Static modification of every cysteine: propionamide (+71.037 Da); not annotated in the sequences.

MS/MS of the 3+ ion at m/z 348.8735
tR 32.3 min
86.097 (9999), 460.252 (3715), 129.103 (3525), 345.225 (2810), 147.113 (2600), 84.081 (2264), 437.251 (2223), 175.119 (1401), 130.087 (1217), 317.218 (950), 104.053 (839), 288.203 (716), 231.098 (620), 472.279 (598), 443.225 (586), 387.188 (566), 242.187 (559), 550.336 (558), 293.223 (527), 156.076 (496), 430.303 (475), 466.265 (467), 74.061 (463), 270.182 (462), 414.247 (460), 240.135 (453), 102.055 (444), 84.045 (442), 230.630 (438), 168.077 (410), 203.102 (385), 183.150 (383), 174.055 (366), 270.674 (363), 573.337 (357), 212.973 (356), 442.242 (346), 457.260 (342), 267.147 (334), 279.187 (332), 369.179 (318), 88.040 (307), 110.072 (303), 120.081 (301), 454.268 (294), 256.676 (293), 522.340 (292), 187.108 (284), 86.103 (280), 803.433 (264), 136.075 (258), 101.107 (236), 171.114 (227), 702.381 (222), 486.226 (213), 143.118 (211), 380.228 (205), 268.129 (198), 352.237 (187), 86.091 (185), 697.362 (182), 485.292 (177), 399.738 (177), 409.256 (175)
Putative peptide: LKTELDGLR [secure]
Mods: none | Calculated mass: 1043.5975 Da | Error: +1.1 ppm | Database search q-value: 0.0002 | Protein match: 3-hydroxyanthranilate 3,4-dioxygenase (HAAO, Q0VCA8) | Measured neutral mass: 1043.599 Da | Order not shown by the fragments: none
Peak labels:
86.097 (9999) = imm. L/I, 460.252 (3715) = y4, 129.103 (3525) = ?, 345.225 (2810) = y3, 147.113 (2600) = ?, 84.081 (2264) = imm. K-NH3, 437.251 (2223) = ?, 175.119 (1401) = y1, 130.087 (1217) = ?, 317.218 (950) = ?, 104.053 (839) = ?, 288.203 (716) = y2, 231.098 (620) = int TE, 472.279 (598) = b4, 443.225 (586) = y4-NH3, 387.188 (566) = ?, 242.187 (559) = b2, 550.336 (558) = ?, 293.223 (527) = ?, 156.076 (496) = ?, 430.303 (475) = ?, 466.265 (467) = y8^2, 74.061 (463) = imm. T, 270.182 (462) = ?, 414.247 (460) = ?, 240.135 (453) = ?, 102.055 (444) = imm. E, 84.045 (442) = imm. E-H2O, 230.630 (438) = y4^2, 168.077 (410) = ?, 203.102 (385) = int TE-CO, 183.150 (383) = ?, 174.055 (366) = ?, 270.674 (363) = ?, 573.337 (357) = y5, 212.973 (356) = ?, 442.242 (346) = y4-H2O, 457.260 (342) = y8-H2O^2, 267.147 (334) = ?, 279.187 (332) = ?, 369.179 (318) = ?, 88.040 (307) = imm. D, 110.072 (303) = ?, 120.081 (301) = ?, 454.268 (294) = b4-H2O, 256.676 (293) = ?, 522.340 (292) = ?, 187.108 (284) = ?, 86.103 (280) = ?, 803.433 (264) = y7, 136.075 (258) = ?, 101.107 (236) = imm. K, 171.114 (227) = int GL, 702.381 (222) = y6, 486.226 (213) = ?, 143.118 (211) = int GL-CO, 380.228 (205) = ?, 268.129 (198) = ?, 352.237 (187) = ?, 86.091 (185) = ?, 697.362 (182) = ?, 485.292 (177) = ?, 399.738 (177) = ?, 409.256 (175) = ?

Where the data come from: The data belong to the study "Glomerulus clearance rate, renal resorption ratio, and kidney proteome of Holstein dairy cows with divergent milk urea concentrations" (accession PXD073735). Taxonomy: Bos taurus. Conditions of this sample: strain: German Holstein; material: kidney cortex and medulla; medium: total mixed ration, 15% crude protein. Digestion: trypsin. MS/MS acquired on Q Exactive HF.